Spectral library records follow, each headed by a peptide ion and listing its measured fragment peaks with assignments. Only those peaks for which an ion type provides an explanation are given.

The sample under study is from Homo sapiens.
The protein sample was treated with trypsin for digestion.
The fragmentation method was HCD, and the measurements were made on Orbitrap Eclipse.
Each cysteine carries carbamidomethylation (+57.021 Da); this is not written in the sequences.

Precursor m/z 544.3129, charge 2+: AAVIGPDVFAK
[84.082,36] (immonium K-NH3)
[86.097,497] (immonium L/I)
[115.087,179] (a2)
[120.081,69] (immonium F)
[127.087,19] (internal GP-CO)
[129.103,61] (y1-H2O)
[130.087,30] (y1-NH3)
[143.082,400] (b2)
[143.118,54] (internal AV-CO)
[147.113,90] (y1)
[155.082,24] (internal GP)
[171.113,66] (internal AV)
[185.165,333] (internal VI-CO)
[213.087,79] (internal PD)
[213.160,101] (internal VI)
[218.150,75] (y2)
[242.150,708] (b3)
[247.145,20] (internal VF)
[270.109,98] (internal GPD)
[270.182,22] (internal VIG)
[312.156,70] (internal PDV)
[327.240,46] (a4)
[338.688,95] (y6++)
[355.235,26] (b4)
[365.219,226] (y3)
[367.198,24] (y7++)
[369.178,77] (internal GPDV)
[383.193,23] (internal IGPD)
[423.740,49] (y8++)
[459.225,23] (internal PDVF)
[464.288,136] (y4)
[530.262,21] (internal PDVFA)
[579.315,26] (y5)
[676.368,266] (y6)
[733.389,999] (y7)
[846.473,480] (y8)
[945.542,75] (y9)
Estimated confidence: 99%